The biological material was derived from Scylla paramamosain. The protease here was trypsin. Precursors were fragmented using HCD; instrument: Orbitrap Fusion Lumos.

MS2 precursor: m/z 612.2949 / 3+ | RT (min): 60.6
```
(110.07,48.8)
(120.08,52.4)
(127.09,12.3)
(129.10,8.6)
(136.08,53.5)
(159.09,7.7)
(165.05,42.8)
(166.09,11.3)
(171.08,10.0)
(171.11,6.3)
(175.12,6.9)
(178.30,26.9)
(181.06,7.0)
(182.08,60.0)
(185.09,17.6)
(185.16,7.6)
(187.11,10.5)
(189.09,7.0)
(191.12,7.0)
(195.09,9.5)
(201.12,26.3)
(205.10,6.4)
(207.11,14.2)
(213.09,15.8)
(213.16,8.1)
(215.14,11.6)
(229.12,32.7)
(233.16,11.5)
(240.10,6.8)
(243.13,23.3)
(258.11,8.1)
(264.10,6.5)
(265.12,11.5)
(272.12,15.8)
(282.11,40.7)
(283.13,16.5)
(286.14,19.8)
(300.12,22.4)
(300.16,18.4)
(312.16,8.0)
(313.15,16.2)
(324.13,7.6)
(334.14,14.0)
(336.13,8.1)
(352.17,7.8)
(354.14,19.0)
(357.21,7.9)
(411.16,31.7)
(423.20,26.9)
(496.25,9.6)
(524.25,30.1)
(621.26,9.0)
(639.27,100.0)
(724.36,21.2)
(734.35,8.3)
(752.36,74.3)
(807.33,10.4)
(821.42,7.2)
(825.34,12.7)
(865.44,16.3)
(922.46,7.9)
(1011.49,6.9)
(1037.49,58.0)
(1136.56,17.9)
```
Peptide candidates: {"DTHGIDILGDVIESSTY": 0.99}
Elemental formula: C79H123N19O31; Precursor mass error: -0.2 ppm; Explained intensity: 63%; Bonds covered: 11 of 16; From protein: Tyrosinase copper-binding domain-containing protein (O3P69_015363, A0AAW0T582); Protein positions: 340-356; Protein's organism: Scylla paramamosain; Termini: one end was not made by the enzyme
Matched peaks:
110.07 imm(H)
136.08 imm(Y)
171.11 internal GI
182.08 y(1)
185.16 internal VI-CO
189.09 a(2)
195.09 internal HG
201.12 internal ID-CO
213.16 internal VI
215.14 internal IE-CO
229.12 internal ID
243.13 internal IE
265.12 y(2)-H2O
272.12 internal GDV
283.13 y(2)
286.14 internal GID
336.13 b(3)-H2O
354.14 b(3)
411.16 b(4)
423.20 internal HGID
496.25 a(5)
524.25 b(5)
621.26 b(6)-H2O
639.27 b(6)
724.36 b(14)-H2O^2
734.35 b(7)-H2O
752.36 b(7)
865.44 b(8)
922.46 b(9)
1037.49 b(10)
1136.56 b(11)